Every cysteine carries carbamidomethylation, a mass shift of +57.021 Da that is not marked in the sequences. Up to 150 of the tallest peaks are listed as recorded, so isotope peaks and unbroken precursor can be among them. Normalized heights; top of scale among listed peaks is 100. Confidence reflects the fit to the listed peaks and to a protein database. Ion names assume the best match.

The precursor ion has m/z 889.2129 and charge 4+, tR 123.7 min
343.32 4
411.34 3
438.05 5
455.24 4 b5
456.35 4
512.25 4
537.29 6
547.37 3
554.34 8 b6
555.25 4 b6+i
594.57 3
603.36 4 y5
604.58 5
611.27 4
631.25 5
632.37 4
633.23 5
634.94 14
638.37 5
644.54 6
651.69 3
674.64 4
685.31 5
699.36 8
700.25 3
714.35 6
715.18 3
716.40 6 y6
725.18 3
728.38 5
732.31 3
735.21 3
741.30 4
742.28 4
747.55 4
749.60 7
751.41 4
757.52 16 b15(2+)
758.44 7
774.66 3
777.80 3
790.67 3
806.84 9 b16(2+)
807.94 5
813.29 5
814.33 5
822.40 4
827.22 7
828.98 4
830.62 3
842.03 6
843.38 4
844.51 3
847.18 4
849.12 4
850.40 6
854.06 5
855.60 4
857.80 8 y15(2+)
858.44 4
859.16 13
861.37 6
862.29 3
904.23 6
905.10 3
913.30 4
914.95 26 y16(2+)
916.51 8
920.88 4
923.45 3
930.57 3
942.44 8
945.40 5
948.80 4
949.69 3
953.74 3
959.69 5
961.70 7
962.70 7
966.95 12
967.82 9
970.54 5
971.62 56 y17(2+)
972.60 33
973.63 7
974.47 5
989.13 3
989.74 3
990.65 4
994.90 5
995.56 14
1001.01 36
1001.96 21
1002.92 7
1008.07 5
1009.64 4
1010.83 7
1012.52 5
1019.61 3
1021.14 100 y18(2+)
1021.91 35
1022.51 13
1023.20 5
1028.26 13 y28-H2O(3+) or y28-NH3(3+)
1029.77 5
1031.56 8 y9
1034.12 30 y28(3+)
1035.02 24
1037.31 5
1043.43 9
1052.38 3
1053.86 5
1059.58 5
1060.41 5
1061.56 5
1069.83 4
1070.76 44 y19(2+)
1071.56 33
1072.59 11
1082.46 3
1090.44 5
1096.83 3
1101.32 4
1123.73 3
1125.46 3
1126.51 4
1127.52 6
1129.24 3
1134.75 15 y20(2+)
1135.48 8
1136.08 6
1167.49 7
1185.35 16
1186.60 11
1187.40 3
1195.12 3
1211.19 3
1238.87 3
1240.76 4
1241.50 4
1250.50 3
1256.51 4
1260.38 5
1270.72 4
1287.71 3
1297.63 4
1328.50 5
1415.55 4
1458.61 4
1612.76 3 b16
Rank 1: AVGNIVTGTDEQTQVVLNCDALSHFPALLTHPK[Label:13C(6)15N(2)], 99%
Mods: a heavy SILAC label on K33; Formula: C149[13C]6H249N41[15N]2O50S; Calculated monoisotopic mass: 3552.8126 Da; Intensity explained: 30%; Backbone bonds with an ion: 11 of 32; Protein match: Importin subunit alpha-3 (KPNA4, O00629); Precursor neutral mass: 3552.822 Da; Stretches of unproven order: A1-I5, T7-T13, C19-H24, F25-A27, L29-K33

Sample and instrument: Taxonomy: Homo sapiens. Conditions of this sample: strain: RPE-1; material: cell lysate; extract: GFP nanotrap immunoprecipitation; silac channels: GFP (light), GFP-SNX3 (medium), GFP-SNX12 (heavy). Digested with trypsin. Precursors were fragmented using CID; instrument: LTQ Orbitrap Velos. Low-resolution MS/MS; allow 0.5 m/z on fragment masses.